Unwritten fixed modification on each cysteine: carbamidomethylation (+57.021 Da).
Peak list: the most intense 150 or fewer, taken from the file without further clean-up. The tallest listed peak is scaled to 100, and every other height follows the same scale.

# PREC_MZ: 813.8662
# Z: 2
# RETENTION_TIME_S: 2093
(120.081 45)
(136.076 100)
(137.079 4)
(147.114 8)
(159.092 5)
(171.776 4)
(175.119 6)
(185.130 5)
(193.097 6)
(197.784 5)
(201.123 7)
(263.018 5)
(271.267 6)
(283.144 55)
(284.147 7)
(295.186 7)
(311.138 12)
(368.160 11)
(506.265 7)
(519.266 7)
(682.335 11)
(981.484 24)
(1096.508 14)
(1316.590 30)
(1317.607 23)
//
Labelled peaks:
175.119: y1
519.266: y4
682.335: y5
981.484: y8
1096.508: y9
1316.590: y11
311.138: b2
368.160: b3
283.144: a2
185.130: internal AL
120.081: imm F
136.076: imm Y
137.079: imm Y isotope
284.147: a2 isotope
Best hit: YFGYDDALYACLR (very high)
Modifications: only the fixed ones
Elemental formula: C75H103N17O22S
Matched intensity: 80%
Bond coverage: 7 of 12
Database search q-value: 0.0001
Stretches of unproven order: Y1-F2, D6-L8, A10-L12

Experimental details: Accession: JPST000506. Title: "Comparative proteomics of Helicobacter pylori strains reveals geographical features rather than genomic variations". Experimental condition: organism: Helicobacter pylori. Digestion was done with trypsin.